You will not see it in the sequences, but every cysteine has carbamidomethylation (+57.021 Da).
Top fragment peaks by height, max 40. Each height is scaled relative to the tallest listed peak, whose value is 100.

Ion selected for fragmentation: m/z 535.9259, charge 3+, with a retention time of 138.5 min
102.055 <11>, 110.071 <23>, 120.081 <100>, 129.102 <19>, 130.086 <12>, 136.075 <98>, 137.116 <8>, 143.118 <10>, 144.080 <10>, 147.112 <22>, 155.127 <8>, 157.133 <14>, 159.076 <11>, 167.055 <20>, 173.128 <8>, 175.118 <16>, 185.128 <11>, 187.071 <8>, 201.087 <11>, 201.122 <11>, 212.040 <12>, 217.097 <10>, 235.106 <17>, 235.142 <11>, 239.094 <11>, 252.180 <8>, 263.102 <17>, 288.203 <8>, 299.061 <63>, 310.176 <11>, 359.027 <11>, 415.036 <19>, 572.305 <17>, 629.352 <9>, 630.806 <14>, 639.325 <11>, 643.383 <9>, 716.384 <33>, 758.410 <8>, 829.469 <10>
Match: FDAEADQISGFHIR [almost certain]
Mods: none
Chemical formula: C71H104N20O23
Precursor mass error: -1.5 ppm
Explained intensity: 35%
Backbone bonds with an ion: 7 of 13
Protein match: Dual 3',5'-cyclic-AMP and -GMP phosphodiesterase 11A (PDE11A, Q9HCR9)
Location: 497-510
Taxon: Homo sapiens
Neutral mass: 1604.756 Da
Stretches of unproven order: F1-D2, A3-E4, A5-Q7, G10-H12
Identified fragments: 120.081 is F immonium | 716.384 is y6 | 110.071 is H immonium | 572.305 is y10^2 | 235.106 is a2 | 263.102 is b2 | 175.118 is y1 | 102.055 is E immonium | 829.469 is y7 | 629.352 is y5 | 288.203 is y2

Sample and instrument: Organism of origin: Homo sapiens. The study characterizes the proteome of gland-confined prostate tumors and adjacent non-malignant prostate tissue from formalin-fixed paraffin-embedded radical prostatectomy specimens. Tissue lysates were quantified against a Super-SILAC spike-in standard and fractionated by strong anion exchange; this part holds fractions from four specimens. Sample details: material: prostate tissue (FFPE); method: Super-SILAC spike-in, Q Exactive; extract: whole cell protein extract, FASP, SAX fractionated. Protein digestion was performed with trypsin. The fragments were produced by HCD.